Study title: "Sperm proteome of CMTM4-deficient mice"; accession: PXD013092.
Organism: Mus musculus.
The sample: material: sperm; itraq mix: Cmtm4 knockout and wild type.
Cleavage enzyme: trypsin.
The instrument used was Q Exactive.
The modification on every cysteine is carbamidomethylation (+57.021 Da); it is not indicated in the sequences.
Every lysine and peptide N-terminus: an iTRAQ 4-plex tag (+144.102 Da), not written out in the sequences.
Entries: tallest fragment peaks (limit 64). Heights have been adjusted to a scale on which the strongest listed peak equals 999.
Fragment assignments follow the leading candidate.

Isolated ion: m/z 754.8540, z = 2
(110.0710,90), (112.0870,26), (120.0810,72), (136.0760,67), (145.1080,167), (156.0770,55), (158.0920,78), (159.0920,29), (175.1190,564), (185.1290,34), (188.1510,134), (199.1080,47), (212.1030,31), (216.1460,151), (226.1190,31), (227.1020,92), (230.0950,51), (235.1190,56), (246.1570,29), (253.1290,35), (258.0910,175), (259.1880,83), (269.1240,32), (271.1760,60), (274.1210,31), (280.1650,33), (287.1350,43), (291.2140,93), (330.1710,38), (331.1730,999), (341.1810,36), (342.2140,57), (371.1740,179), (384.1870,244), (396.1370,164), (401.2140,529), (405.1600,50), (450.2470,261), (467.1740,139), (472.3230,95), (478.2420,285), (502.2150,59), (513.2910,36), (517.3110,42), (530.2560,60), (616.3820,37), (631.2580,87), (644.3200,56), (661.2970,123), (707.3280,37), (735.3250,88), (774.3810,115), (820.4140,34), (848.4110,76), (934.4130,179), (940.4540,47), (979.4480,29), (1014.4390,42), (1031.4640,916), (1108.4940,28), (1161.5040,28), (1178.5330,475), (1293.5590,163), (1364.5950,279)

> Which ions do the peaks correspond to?
y1 175.1190, y3 401.2140, y4 530.2560, y5 661.2970, y6 774.3810, y7 934.4130, y8 1031.4640, y9 1178.5330, y10 1293.5590, b1 216.1460, b2 331.1730, b3 478.2420, b5 735.3250, b6 848.4110, b7 979.4480, b8 1108.4940, y1-17 158.0920, y2-17 287.1350, y3-17 384.1870, y8-17 1014.4390, y9-17 1161.5040, a1 188.1510, a3 450.2470, a5 707.3280, a6 820.4140, internal EP-28 199.1080, internal EP 227.1020, internal PC-28 230.0950, internal PC 258.0910, internal CL 274.1210, internal PCL 371.1740, internal FPC 405.1600, internal PCLM 502.2150, internal PCLME 631.2580, Imm-R-17 112.0870, Imm-F 120.0810, tag ion 145.1080

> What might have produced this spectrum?
- ADFPCLMEPER - near certain, 99%

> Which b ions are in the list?
b1, b2, b3, b5, b6, b7 and b8.